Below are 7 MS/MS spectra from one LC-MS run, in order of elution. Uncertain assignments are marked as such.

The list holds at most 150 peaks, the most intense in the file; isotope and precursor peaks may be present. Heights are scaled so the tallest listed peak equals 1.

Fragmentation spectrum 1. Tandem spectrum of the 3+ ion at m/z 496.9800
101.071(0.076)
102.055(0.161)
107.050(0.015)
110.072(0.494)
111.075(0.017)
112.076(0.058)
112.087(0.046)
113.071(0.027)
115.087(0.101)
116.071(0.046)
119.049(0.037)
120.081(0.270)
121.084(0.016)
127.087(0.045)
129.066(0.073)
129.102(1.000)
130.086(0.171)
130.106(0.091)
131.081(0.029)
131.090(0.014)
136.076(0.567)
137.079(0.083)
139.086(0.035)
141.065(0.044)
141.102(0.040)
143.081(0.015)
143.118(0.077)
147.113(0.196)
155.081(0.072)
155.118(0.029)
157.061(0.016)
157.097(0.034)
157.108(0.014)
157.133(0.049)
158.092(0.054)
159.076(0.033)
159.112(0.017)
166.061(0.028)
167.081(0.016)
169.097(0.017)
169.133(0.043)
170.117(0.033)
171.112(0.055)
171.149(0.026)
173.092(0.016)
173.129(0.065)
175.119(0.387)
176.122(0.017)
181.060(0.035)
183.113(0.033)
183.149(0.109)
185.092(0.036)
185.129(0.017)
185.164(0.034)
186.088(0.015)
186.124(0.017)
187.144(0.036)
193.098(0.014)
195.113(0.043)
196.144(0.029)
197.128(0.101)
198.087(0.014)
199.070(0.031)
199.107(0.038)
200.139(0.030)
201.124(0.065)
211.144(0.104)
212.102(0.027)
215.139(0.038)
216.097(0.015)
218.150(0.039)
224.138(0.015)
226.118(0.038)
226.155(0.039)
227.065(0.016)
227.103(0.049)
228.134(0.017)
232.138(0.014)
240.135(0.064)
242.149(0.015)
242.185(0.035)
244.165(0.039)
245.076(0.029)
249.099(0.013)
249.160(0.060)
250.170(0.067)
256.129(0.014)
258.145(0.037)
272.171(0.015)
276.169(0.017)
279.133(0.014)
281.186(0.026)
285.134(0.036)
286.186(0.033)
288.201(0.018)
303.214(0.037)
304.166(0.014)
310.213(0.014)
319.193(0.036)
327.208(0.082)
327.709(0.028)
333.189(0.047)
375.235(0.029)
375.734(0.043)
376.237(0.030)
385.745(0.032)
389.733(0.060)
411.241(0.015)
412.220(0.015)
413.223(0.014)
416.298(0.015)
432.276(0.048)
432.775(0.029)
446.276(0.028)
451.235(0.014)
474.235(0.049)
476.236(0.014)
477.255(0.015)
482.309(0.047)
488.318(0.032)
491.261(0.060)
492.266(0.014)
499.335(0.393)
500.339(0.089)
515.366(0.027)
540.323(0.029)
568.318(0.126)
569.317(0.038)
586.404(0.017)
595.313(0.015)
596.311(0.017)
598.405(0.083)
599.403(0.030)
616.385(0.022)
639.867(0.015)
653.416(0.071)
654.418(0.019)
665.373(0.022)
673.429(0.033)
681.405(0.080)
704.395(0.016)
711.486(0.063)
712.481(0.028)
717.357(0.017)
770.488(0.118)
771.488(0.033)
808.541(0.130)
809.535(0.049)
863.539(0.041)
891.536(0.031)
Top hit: RKGPELPLVPVKR
Chance of being right: 90%
Not ruled out: none
Elemental formula: C68H121N21O16
Precursor error: -7.9 ppm
Backbone bonds with an ion: 7 of 12
Protein match: U5 small nuclear ribonucleoprotein 40 kDa protein (SNRNP40, Q96DI7)
Interpreted peaks: 175.119 -> y1, 303.214 -> y2, 499.335 -> y4, 250.170 -> y4 2+, 598.405 -> y5, 711.486 -> y6, 808.541 -> y7, 568.318 -> b5, 681.405 -> b6, 389.733 -> b7 2+, 891.536 -> b8, 446.276 -> b8 2+, 157.108 -> y1-H2O, 158.092 -> y1-NH3, 286.186 -> y2-NH3, 482.309 -> y4-NH3, 540.323 -> a5, 310.213 -> int PLV, 412.220 -> int KGPE, 102.055 -> E immonium, 112.087 -> R-NH3 immonium, 176.122 -> y1 M+1, 500.339 -> y4 M+1, 569.317 -> b5 M+1, 599.403 -> y5 M+1

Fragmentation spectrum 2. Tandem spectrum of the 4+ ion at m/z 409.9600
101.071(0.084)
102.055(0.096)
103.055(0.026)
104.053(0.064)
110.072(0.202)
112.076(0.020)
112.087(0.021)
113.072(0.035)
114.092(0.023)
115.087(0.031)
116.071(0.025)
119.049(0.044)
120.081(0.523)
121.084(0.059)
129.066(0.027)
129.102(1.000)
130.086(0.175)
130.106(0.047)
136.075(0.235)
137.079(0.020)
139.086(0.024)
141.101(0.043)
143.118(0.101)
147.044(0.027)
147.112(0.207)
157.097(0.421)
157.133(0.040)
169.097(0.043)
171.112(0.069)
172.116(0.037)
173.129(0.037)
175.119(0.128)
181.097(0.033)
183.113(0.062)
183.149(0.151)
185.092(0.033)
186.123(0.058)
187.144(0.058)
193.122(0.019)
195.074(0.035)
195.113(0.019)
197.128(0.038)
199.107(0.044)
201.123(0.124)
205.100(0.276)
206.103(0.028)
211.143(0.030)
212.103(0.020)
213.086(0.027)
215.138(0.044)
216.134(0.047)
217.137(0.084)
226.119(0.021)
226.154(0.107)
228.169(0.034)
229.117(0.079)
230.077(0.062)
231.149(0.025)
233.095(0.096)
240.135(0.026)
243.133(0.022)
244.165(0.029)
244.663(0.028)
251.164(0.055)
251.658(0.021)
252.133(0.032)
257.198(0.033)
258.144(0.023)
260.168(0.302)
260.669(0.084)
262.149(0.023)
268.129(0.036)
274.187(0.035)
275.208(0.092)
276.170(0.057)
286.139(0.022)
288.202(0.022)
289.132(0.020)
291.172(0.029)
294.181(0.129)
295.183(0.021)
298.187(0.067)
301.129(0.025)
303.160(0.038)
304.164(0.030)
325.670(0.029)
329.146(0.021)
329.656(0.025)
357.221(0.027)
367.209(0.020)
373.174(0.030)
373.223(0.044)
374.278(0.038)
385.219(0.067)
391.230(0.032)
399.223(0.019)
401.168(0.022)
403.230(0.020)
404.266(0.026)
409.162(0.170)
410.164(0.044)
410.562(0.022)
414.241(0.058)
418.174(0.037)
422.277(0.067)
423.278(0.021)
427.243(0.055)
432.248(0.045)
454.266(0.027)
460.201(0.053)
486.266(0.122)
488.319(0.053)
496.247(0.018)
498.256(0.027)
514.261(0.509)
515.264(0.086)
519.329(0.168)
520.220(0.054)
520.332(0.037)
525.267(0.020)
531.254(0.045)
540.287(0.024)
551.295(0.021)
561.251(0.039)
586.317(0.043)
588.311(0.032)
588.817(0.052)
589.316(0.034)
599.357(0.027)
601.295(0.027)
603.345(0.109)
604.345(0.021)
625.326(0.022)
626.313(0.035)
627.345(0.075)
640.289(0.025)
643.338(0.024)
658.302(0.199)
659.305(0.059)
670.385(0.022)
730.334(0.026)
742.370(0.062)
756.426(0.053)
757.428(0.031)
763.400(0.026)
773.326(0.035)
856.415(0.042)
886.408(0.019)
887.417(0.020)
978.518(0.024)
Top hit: TMIDPTSKEDPKFK
Chance of being right: 99%
Not ruled out: none
Elemental formula: C72H117N17O24S
Precursor error: -4.2 ppm
Backbone bonds with an ion: 9 of 13
Protein match: Beta-parvin (PARVB, Q9HBI1)
Interpreted peaks: 147.112 -> y1, 294.181 -> y2, 422.277 -> y3, 519.329 -> y4, 260.168 -> y4 2+, 763.400 -> y6, 978.518 -> y8, 540.287 -> y9 2+, 588.817 -> y10 2+, 233.095 -> b2, 129.102 -> y1-H2O, 130.086 -> y1-NH3, 276.170 -> y2-H2O, 404.266 -> y3-H2O, 251.658 -> y4-NH3 2+, 856.415 -> b8-H2O, 205.100 -> a2, 268.129 -> int PTS-H2O, 286.139 -> int PTS, 373.174 -> int KED, 373.223 -> int PKF, 401.168 -> int DPTS, 460.201 -> int SKED, 658.302 -> int PTSKED, 102.055 -> E immonium, 104.053 -> M immonium, 120.081 -> F immonium, 121.084 -> F immonium M+1, 130.106 -> y1-H2O M+1, 206.103 -> a2 M+1, 260.669 -> y4 2+ M+1, 295.183 -> y2 M+1, 423.278 -> y3 M+1, 520.332 -> y4 M+1, 589.316 -> y10 2+ M+1, 659.305 -> int PTSKED M+1

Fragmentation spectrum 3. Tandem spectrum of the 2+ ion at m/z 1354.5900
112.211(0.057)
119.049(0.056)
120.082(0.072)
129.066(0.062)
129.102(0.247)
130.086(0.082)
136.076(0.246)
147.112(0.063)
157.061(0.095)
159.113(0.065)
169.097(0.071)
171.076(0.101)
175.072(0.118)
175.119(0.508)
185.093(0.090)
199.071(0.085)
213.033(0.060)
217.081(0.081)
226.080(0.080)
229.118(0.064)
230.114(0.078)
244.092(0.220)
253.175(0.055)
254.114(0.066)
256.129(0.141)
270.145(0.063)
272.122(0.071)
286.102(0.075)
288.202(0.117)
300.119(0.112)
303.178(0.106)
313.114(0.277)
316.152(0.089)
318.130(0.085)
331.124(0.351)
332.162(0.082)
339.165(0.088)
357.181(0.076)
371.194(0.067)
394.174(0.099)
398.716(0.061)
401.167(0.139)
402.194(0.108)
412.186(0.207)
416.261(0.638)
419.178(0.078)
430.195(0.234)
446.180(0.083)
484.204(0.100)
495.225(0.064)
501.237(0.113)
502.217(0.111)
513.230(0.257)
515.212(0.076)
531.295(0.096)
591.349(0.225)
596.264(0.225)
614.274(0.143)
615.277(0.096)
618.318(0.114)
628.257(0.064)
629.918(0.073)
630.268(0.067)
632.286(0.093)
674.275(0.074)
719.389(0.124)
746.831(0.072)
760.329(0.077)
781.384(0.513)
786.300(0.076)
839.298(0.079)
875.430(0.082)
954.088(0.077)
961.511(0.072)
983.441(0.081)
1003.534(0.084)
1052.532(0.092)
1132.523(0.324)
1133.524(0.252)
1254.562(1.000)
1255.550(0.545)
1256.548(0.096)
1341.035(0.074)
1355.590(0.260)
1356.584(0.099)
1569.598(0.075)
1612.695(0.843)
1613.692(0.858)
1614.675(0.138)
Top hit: SSSSVTTSETQPC(cam)TPSSSDYSDLQR picked at isotope +1
Chance of being right: 90%
Not ruled out: none
Elemental formula: C107H171N31O49S
Backbone bonds with an ion: 10 of 24
Protein match: Vasodilator-stimulated phosphoprotein (VASP, P50552)
Interpreted peaks: 175.119 -> y1, 303.178 -> y2, 416.261 -> y3, 531.295 -> y4, 618.318 -> y5, 781.384 -> y6, 983.441 -> y8, 1254.562 -> y11, 1612.695 -> y14, 175.072 -> b2, 157.061 -> b2-H2O, 244.092 -> b3-H2O, 331.124 -> b4-H2O, 430.195 -> b5-H2O, 632.286 -> b7-H2O, 185.093 -> int PS, 199.071 -> int SE-H2O, 217.081 -> int SE, 229.118 -> int DL, 230.114 -> int TQ, 254.114 -> int PSS-H2O, 272.122 -> int PSS, 300.119 -> int TSE-H2O, 316.152 -> int SDL, 318.130 -> int TSE, 419.178 -> int TTSE, 136.076 -> Y immonium, 1613.692 -> y14 M+1

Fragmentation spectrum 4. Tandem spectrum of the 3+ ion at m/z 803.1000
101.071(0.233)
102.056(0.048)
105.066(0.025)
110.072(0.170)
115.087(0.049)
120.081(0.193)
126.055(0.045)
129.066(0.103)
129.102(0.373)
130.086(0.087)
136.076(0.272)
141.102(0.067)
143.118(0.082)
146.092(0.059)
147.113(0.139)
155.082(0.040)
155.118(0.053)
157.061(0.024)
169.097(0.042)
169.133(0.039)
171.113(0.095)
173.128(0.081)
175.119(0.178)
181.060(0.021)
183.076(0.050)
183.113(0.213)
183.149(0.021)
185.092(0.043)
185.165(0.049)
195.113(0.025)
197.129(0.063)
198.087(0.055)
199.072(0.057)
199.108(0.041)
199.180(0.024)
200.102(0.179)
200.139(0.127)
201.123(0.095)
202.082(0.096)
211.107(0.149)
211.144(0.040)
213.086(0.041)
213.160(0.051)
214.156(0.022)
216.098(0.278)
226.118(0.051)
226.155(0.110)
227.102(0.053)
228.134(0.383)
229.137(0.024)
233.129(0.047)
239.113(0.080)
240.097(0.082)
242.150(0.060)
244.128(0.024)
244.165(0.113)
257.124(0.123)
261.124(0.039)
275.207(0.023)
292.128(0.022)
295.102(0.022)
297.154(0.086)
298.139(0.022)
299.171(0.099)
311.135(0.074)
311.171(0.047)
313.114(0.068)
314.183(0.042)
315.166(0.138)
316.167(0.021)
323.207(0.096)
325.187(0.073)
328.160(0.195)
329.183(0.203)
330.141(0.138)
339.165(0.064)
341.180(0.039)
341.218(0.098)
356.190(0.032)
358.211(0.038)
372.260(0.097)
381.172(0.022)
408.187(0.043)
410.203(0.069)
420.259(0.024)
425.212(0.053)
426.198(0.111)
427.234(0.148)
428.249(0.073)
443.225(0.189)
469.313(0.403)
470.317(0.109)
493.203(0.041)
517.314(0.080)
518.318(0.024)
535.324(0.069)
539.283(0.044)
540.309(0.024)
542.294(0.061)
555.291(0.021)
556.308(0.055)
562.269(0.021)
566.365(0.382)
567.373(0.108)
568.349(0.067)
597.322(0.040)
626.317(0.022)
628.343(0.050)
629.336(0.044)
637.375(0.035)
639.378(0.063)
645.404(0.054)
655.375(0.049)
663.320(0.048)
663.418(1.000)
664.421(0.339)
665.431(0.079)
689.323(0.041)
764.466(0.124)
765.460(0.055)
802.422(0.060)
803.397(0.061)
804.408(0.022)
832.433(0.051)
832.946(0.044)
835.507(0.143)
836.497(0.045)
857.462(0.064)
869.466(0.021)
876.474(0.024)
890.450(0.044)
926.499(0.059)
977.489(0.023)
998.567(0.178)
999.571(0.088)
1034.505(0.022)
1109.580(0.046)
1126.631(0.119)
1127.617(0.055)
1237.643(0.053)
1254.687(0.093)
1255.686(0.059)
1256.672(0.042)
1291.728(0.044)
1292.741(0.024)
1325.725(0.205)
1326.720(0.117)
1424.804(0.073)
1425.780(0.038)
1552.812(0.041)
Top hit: INSQLVAQ(deam)QVAQQYATPPPPKK
Chance of being right: 45%
Not ruled out: INSQLVAQQ(deam)VAQQYATPPPPKK (45%); another sequence or form (10%)
Protein match: RING1 and YY1-binding protein (RYBP, Q8N488)
Interpreted peaks for the first candidate: 147.113 -> y1, 275.207 -> y2, 372.260 -> y3, 469.313 -> y4, 566.365 -> y5, 663.418 -> y6, 764.466 -> y7, 835.507 -> y8, 998.567 -> y9, 1126.631 -> y10, 1254.687 -> y11, 1325.725 -> y12, 926.499 -> y17 2+, 228.134 -> b2, 315.166 -> b3, 443.225 -> b4, 556.308 -> b5, 655.375 -> b6, 129.102 -> y1-H2O, 130.086 -> y1-NH3, 211.107 -> b2-NH3, 297.154 -> b3-H2O, 298.139 -> b3-NH3, 425.212 -> b4-H2O, 426.198 -> b4-NH3, 539.283 -> b5-NH3, 200.139 -> a2, 143.118 -> int VA-CO, 171.113 -> int VA, 185.165 -> int LV-CO, 195.113 -> int PP, 198.087 -> int SQ-H2O, 199.108 -> int TP, 200.102 -> int AQ, 202.082 -> int NS, 213.160 -> int LV, 214.156 -> int QL-CO, 216.098 -> int SQ, 226.155 -> int PK, 242.150 -> int QL, 257.124 -> int QQ, 292.128 -> int QY, 299.171 -> int QVA, 311.171 -> int SQL-H2O, 323.207 -> int PPK, 328.160 -> int AQQ, 329.183 -> int SQL, 330.141 -> int NSQ, 341.218 -> int QLV, 420.259 -> int PPPK, 428.249 -> int SQLV, 517.314 -> int PPPPK, 101.071 -> Q immonium, 136.076 -> Y immonium, 229.137 -> b2 M+1, 316.167 -> b3 M+1, 470.317 -> y4 M+1, 518.318 -> int PPPPK M+1, 567.373 -> y5 M+1, 664.421 -> y6 M+1, 999.571 -> y9 M+1, 1255.686 -> y11 M+1, 1326.720 -> y12 M+1

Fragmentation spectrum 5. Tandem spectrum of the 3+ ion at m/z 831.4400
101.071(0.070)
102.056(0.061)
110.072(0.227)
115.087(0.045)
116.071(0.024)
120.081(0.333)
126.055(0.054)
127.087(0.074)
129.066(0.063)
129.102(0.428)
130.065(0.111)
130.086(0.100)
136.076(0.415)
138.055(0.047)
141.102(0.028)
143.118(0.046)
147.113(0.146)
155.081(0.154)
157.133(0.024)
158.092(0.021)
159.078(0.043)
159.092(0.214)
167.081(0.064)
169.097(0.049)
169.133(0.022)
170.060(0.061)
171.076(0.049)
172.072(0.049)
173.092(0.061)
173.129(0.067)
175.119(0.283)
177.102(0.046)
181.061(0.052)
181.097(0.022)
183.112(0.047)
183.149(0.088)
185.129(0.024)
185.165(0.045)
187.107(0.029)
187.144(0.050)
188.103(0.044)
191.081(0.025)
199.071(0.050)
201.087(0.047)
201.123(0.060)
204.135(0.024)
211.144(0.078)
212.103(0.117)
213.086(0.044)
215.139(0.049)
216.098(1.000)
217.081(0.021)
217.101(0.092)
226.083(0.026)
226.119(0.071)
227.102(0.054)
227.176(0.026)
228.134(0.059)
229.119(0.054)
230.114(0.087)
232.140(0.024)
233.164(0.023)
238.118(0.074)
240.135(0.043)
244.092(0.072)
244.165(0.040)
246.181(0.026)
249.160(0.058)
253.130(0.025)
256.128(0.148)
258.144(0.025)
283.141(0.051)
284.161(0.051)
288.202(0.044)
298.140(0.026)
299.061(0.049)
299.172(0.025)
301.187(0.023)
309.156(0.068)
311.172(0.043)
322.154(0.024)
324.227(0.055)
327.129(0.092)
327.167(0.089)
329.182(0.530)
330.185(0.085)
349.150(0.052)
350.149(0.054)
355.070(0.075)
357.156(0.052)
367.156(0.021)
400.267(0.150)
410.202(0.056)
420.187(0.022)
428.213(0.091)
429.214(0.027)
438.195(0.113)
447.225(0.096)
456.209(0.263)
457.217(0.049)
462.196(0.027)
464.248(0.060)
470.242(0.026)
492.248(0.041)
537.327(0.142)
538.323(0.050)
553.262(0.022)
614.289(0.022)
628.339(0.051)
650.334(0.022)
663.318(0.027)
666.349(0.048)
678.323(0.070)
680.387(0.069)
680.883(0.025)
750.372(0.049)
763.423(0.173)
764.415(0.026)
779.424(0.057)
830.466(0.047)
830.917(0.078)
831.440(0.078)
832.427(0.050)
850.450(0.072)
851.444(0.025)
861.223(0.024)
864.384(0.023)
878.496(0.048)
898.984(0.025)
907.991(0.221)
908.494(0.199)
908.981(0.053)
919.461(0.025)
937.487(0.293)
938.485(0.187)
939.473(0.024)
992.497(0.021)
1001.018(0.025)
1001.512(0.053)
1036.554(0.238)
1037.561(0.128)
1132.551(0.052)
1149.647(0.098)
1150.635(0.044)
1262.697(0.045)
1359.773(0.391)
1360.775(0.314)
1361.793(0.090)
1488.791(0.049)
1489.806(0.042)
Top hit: TNLYWPGTAEPLLVSSPEHPKR
Chance of being right: 99%
Not ruled out: none
Elemental formula: C114H174N30O33
Precursor error: +4.9 ppm
Backbone bonds with an ion: 13 of 21
Protein match: N-sulphoglucosamine sulphohydrolase (SGSH, P51688)
Interpreted peaks: 175.119 -> y1, 400.267 -> y3, 537.327 -> y4, 763.423 -> y6, 850.450 -> y7, 937.487 -> y8, 1036.554 -> y9, 1149.647 -> y10, 1359.773 -> y12, 680.387 -> y12 2+, 907.991 -> y17 2+, 1001.018 -> y18 2+, 216.098 -> b2, 329.182 -> b3, 492.248 -> b4, 678.323 -> b5, 158.092 -> y1-NH3, 898.984 -> y17-H2O 2+, 199.071 -> b2-NH3, 311.172 -> b3-H2O, 188.103 -> a2, 301.187 -> a3, 464.248 -> a4, 650.334 -> a5, 831.440 -> parent 3+, 127.087 -> int PG-CO, 155.081 -> int PG, 159.078 -> int GT, 169.097 -> int VS-H2O, 173.092 -> int TA, 183.149 -> int PL-CO, 187.107 -> int VS, 201.087 -> int AE, 211.144 -> int PL, 212.103 -> int GTA-H2O, 227.102 -> int EP, 227.176 -> int LL, 228.134 -> int NL, 230.114 -> int GTA, 238.118 -> int PGT-H2O, 256.128 -> int PGT, 298.140 -> int AEP, 322.154 -> int YW-CO, 324.227 -> int PLL, 327.167 -> int PGTA, 350.149 -> int YW, 456.209 -> int PGTAE, 553.262 -> int PGTAEP, 102.056 -> E immonium, 110.072 -> H immonium, 136.076 -> Y immonium, 159.092 -> W immonium, 217.101 -> b2 M+1, 330.185 -> b3 M+1, 680.883 -> y12 2+ M+1, 908.494 -> y17 2+ M+1, 938.485 -> y8 M+1, 1001.512 -> y18 2+ M+1, 1037.561 -> y9 M+1, 1360.775 -> y12 M+1

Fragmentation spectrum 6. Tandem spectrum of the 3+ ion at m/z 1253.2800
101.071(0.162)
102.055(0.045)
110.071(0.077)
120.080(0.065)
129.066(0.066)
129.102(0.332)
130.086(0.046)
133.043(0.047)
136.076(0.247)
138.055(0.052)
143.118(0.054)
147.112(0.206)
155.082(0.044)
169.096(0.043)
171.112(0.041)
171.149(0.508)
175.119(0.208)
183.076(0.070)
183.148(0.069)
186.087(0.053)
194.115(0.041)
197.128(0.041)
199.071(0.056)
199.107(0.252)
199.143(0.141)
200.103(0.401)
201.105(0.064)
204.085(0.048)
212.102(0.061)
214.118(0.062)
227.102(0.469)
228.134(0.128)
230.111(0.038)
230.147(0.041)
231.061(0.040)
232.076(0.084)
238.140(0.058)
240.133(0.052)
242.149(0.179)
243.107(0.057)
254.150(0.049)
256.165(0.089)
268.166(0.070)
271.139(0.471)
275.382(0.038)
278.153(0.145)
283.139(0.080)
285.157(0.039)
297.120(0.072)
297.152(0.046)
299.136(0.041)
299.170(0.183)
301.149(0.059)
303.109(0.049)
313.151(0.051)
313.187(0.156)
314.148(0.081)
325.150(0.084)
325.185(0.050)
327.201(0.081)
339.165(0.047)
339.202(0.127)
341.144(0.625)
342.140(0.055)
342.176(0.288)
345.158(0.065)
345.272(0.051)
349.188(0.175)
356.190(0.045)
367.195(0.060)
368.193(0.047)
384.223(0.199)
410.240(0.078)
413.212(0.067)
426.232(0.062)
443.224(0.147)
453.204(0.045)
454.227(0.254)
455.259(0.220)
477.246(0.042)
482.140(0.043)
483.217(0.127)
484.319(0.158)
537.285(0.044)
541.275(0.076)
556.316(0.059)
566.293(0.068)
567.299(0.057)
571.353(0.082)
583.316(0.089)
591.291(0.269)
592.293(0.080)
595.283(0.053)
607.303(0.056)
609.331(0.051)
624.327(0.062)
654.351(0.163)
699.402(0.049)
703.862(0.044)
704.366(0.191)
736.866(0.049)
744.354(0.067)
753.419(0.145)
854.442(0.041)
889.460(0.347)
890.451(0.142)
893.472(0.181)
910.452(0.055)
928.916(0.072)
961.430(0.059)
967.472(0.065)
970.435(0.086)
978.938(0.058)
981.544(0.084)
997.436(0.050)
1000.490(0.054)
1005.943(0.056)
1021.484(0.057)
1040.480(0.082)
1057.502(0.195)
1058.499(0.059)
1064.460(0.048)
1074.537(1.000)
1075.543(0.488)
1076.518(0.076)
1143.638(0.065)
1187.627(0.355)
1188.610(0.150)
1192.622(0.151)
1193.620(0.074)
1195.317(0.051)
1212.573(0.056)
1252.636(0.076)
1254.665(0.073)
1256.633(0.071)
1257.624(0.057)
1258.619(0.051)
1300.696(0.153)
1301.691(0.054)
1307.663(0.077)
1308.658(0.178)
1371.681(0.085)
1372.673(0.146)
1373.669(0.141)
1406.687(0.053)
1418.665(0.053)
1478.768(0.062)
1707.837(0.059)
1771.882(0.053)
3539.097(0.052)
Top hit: VVPENLGLQEGTHELC(cam)YNTAC(cam)ALIGQGQLNQAMK picked at isotope +1
Chance of being right: 85%
Not ruled out: another sequence or form (15%)
Elemental formula: C159H258N46O53S3
Backbone bonds with an ion: 11 of 33
Protein match: Signal recognition particle subunit SRP72 (SRP72, O76094)
Interpreted peaks: 147.112 -> y1, 278.153 -> y2, 349.188 -> y3, 477.246 -> y4, 591.291 -> y5, 704.366 -> y6, 889.460 -> y8, 1074.537 -> y10, 1187.627 -> y11, 1300.696 -> y12, 199.143 -> b2, 129.102 -> y1-H2O, 130.086 -> y1-NH3, 1000.490 -> y9-NH3, 1057.502 -> y10-NH3, 171.149 -> a2, 243.107 -> int GQG, 285.157 -> int NLG, 299.170 -> int GLQ, 303.109 -> int AC(cam)A, 314.148 -> int QGQ, 341.144 -> int PEN, 345.158 -> int C(cam)AL, 356.190 -> int QLN, 413.212 -> int GQLN, 454.227 -> int PENL, 101.071 -> Q immonium, 102.055 -> E immonium, 110.071 -> H immonium, 133.043 -> C(cam) immonium, 136.076 -> Y immonium, 592.293 -> y5 M+1, 1058.499 -> y10-NH3 M+1, 1075.543 -> y10 M+1, 1301.691 -> y12 M+1

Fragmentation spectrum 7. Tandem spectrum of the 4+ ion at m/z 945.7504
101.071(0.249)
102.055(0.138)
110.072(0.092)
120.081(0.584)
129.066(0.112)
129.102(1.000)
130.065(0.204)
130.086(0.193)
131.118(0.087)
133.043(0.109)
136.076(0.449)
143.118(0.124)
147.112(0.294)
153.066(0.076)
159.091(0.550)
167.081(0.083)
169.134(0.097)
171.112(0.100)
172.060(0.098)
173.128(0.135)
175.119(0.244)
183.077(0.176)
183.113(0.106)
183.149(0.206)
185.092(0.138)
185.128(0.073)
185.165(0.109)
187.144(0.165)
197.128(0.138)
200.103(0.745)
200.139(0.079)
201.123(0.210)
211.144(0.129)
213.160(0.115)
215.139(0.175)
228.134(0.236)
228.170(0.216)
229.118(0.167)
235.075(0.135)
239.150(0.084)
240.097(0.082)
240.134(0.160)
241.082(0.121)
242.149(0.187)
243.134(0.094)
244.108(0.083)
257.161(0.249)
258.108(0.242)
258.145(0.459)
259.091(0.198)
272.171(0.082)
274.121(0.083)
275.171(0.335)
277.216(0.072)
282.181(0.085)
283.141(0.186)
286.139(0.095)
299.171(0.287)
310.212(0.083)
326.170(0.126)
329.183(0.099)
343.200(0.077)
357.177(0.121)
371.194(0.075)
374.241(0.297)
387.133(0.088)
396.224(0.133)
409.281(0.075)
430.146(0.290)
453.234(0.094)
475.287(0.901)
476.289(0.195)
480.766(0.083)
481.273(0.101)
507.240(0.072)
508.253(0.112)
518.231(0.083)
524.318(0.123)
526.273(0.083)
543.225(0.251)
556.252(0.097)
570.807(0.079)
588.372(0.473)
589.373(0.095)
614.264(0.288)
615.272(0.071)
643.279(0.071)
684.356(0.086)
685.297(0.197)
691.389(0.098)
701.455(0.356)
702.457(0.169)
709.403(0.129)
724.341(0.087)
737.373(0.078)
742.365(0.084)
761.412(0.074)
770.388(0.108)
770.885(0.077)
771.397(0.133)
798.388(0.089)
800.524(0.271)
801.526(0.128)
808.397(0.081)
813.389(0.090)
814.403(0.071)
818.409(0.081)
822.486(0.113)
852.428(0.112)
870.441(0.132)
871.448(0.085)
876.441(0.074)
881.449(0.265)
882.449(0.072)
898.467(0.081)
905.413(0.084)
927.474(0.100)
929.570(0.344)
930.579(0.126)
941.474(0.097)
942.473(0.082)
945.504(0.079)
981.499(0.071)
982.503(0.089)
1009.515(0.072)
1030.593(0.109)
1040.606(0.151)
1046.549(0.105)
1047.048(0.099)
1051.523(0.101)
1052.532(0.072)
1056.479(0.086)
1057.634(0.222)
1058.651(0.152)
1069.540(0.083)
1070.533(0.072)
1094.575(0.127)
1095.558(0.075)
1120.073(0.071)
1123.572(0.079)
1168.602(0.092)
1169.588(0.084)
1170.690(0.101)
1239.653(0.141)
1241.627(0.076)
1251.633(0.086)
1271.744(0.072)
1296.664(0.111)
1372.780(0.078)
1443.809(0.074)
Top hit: AQVKPGQLC(cam)SVAGWGYVSM(ox)STLATTLQEVLLTVQK
Chance of being right: 99%
Not ruled out: none
Elemental formula: C167H275N43O52S2
Precursor error: +2.3 ppm
Backbone bonds with an ion: 22 of 34
Protein match: Granzyme H (GZMH, P20718)
Interpreted peaks: 147.112 -> y1, 275.171 -> y2, 374.241 -> y3, 475.287 -> y4, 588.372 -> y5, 701.455 -> y6, 800.524 -> y7, 929.570 -> y8, 1057.634 -> y9, 1170.690 -> y10, 1271.744 -> y11, 200.103 -> b2, 299.171 -> b3, 524.318 -> b5, 709.403 -> b7, 822.486 -> b8, 982.503 -> b9, 1069.540 -> b10, 1168.602 -> b11, 1239.653 -> b12, 1296.664 -> b13, 770.388 -> b15 2+, 129.102 -> y1-H2O, 130.086 -> y1-NH3, 257.161 -> y2-H2O, 258.145 -> y2-NH3, 1040.606 -> y9-NH3, 183.077 -> b2-NH3, 691.389 -> b7-H2O, 1051.523 -> b10-H2O, 526.273 -> b10-H2O 2+, 129.066 -> int AG, 143.118 -> int VA-CO, 171.112 -> int VA, 173.128 -> int TV-CO, 183.113 -> int TV-H2O, 185.128 -> int LA, 185.165 -> int VL-CO, 187.144 -> int TL-CO, 197.128 -> int TL-H2O, 200.139 -> int QV-CO, 201.123 -> int TV, 213.160 -> int VL, 215.139 -> int TL, 228.134 -> int QV, 228.170 -> int VK, 229.118 -> int EV, 235.075 -> int SM(ox), 240.097 -> int QE-H2O, 242.149 -> int QL, 244.108 -> int GW, 258.108 -> int QE, 274.121 -> int LC(cam), 283.141 -> int PGQ, 329.183 -> int TVQ, 343.200 -> int TLQ, 357.177 -> int QEV, 371.194 -> int LQE, 396.224 -> int PGQL, 556.252 -> int PGQLC(cam), 101.071 -> Q immonium, 102.055 -> E immonium, 133.043 -> C(cam) immonium, 136.076 -> Y immonium, 159.091 -> W immonium, 476.289 -> y4 M+1, 589.373 -> y5 M+1, 702.457 -> y6 M+1, 770.885 -> b15 2+ M+1, 801.526 -> y7 M+1, 930.579 -> y8 M+1, 1052.532 -> b10-H2O M+1

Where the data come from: The material is from Homo sapiens. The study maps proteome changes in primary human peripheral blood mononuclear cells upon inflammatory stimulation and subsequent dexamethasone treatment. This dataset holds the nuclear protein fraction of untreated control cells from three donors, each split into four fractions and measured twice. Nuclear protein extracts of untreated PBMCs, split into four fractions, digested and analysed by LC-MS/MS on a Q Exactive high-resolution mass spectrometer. Sample conditions: material: peripheral blood mononuclear cells; treatment: untreated control; extract: nuclear proteins; method: Q Exactive LC-MS/MS. Enzymatic digestion was performed using trypsin. These are HCD spectra.